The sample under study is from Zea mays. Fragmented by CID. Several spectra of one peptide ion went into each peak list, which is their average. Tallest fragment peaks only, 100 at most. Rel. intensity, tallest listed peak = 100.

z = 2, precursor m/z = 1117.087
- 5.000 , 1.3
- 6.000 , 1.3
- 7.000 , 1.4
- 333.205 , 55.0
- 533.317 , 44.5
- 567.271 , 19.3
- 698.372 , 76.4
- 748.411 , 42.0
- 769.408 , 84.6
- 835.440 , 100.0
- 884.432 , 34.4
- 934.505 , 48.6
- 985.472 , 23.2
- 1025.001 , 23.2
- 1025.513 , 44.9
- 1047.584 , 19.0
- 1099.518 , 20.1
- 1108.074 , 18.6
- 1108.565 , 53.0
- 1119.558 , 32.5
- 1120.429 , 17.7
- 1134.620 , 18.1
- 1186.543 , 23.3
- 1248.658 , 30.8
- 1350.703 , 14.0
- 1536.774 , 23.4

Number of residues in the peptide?
Residues: 22.

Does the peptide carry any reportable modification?
No, there is none to report.

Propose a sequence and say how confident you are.
1) IAQGSQIADTNSIVSSQTVSVK (0.99)

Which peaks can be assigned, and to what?
y3 333.205 | y5 533.317 | b6-H2O 567.271 | b7 698.372 | y7 748.411 | b8 769.408 | y8 835.440 | b9 884.432 | y9 934.505 | b10 985.472 | y20 2+ 1025.001 | y20 2+ iso1 1025.513 | y10 1047.584 | b11 1099.518 | prec-H2O 2+ 1108.074 | prec-NH3 2+ 1108.565 | y11 1134.620 | b12 1186.543 | y12 1248.658

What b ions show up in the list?
b7, b8, b9, b10, b11 and b12.

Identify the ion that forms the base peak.
The m/z 835.440 peak is y8, meaning the last 8 residues (SSQTVSVK), charge 1+.